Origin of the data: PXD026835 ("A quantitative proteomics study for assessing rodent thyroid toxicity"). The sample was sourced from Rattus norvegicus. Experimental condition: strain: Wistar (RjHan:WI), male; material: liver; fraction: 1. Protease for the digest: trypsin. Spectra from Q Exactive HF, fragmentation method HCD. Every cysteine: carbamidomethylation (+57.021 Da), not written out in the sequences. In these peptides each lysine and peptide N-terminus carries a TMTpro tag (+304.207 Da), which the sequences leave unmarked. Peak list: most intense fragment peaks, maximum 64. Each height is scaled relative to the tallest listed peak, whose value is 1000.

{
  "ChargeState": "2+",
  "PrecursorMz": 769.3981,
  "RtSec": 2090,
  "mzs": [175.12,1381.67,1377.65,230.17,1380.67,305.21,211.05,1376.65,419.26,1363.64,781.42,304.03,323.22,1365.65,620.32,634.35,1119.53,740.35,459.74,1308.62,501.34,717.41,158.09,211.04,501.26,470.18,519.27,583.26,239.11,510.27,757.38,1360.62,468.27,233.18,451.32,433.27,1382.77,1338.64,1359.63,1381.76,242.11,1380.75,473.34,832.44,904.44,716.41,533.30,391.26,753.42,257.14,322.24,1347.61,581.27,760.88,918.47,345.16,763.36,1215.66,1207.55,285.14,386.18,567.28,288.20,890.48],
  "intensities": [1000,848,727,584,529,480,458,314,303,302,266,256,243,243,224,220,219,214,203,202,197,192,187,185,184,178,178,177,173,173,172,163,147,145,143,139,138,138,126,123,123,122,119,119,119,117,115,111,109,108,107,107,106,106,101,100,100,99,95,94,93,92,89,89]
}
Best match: NGGTFHTCALR - 0.99
Chemical formula: C59[13C]7H105N19[15N]2O19S; Precursor mass error: +1.6 ppm; Share of listed intensity explained: 39%; Bonds covered: 8 of 10; Order taken from the database: C8-A9
Identified fragments:
- y1, 175.12
- intact tag, 305.21
- b1, 419.26
- b5, 781.42
- y5, 620.32
- b4, 634.35
- y10, 1119.53
- y6-NH3, 740.35
- b6++, 459.74
- y1-NH3, 158.09
- b7-H2O++, 501.26
- internal-HTCA, 470.18
- y4, 519.27
- b7++, 510.27
- y6, 757.38
- y7, 904.44
- b3, 533.30
- a1, 391.26
- a5, 753.42
- b8-H2O++, 581.27
- p-NH3++, 760.88
- b6, 918.47
- internal-CAL, 345.16
- internal-TFH, 386.18
- y2, 288.20
- a6, 890.48